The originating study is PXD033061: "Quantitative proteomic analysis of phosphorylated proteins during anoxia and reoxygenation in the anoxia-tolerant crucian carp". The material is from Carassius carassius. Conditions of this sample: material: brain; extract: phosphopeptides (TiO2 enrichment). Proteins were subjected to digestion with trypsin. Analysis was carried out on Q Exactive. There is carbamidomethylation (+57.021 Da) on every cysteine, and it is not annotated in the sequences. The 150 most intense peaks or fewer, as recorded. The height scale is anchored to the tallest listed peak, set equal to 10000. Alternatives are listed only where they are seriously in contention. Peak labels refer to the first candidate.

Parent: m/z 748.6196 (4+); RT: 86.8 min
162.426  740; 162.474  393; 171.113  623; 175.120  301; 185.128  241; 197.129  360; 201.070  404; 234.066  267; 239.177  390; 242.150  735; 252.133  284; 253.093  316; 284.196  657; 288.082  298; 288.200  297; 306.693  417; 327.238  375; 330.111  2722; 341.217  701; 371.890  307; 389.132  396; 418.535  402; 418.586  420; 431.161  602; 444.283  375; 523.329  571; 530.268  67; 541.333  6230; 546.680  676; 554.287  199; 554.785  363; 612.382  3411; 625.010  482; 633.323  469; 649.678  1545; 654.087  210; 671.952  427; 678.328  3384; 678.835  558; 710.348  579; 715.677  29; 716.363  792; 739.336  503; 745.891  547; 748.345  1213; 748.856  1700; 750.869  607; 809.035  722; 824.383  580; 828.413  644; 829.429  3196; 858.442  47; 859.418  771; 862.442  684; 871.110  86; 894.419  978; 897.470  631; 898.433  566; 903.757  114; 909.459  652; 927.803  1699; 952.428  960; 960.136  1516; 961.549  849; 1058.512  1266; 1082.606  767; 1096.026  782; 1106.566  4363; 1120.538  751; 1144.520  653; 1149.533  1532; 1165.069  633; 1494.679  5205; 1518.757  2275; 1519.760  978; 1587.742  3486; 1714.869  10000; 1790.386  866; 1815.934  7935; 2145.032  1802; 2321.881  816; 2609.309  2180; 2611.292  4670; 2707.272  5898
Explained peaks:
444.28 → y4
541.33 → y5
1058.51 → y9
750.87 → y13(2+)
1587.74 → y14
894.42 → y16(2+)
1144.52 → y21(2+)
809.04 → y22(3+)
960.14 → y27(3+)
171.11 → b2
284.20 → b3
961.55 → b10
716.36 → b21(3+)
523.33 → y5-H2O
Top hit: LGIAVIHGEAQDAESDLVDGRHS(+79.97)PPTVK [90%]
Molecular formula: C125H204N37O46P | Mass error: -0.2 ppm | Observed mass: 2990.449 Da | Residues the ladder does not order: A4-I6, G8-A10, Q11-D12, A13-E14, D16-D19, G20-R21, H22-S23, P25-K28